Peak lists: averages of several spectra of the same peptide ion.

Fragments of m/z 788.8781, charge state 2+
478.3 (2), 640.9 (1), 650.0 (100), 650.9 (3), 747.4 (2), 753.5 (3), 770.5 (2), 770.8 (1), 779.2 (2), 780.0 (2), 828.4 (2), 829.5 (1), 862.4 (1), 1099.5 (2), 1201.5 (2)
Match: YDPPLEDGLVSTDR
Reliability: 90%
Runners-up: n/a
Mods: none
Chemical formula: C68H105N17O26
Share of listed intensity explained: 84%
Source protein: F-actin-capping protein subunit beta (acp2, Q9HGP5)
Protein positions: 77-90
Organism: Schizosaccharomyces pombe
Marked peaks:
- 478.3: y4+
- 650.0: y12++
- 747.4: y7+
- 1099.5: b10+

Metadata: The sample was prepared from Schizosaccharomyces pombe. Fragmentation was done with CID. Fragment m/z values are accurate only to about 0.5.